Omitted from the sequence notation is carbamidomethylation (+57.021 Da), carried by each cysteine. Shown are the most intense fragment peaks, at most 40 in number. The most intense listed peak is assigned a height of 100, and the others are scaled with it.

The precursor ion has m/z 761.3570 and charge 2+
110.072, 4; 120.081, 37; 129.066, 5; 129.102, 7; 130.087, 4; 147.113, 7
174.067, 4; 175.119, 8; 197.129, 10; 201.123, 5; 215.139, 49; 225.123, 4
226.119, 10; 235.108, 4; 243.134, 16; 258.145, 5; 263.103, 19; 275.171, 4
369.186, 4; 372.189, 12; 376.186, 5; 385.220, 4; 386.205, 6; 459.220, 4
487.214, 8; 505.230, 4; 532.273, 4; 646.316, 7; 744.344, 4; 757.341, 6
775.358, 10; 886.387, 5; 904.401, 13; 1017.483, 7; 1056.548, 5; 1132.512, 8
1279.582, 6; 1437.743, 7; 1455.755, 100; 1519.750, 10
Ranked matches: {"EIFDLEENEQQK": 0.99}
PTMs: none
Calculated monoisotopic mass: 1520.6995 Da
Precursor mass error: -0.0 ppm
Order taken from the database: E1-I2, E9-Q10
What each peak is: {"120.081": "imm F", "129.102": "y1-H2O", "130.087": "y1-NH3", "147.113": "y1", "215.139": "a2", "225.123": "b2-H2O", "235.108": "FD-CO internal", "243.134": "b2", "258.145": "y2-NH3", "263.103": "FD internal", "275.171": "y2", "372.189": "b3-H2O", "376.186": "IFD internal", "385.220": "y3-H2O", "386.205": "y3-NH3", "487.214": "b4-H2O", "505.230": "b4", "532.273": "y4", "646.316": "y5", "757.341": "y6-H2O", "775.358": "y6", "886.387": "y7-H2O", "904.401": "y7", "1017.483": "y8", "1132.512": "y9", "1279.582": "y10"}

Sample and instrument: Organisms in this study: Spodoptera frugiperda and Trichoplusia ni. Conditions of this sample: strain: Sf21; material: cells; extract: tryptic peptides, high pH reversed-phase prefractionated; method: MaxQuant Andromeda peak list, HCD FTMS. Digestion enzyme: trypsin. Fragments with a clear isotope pattern were recalculated as singly charged ions.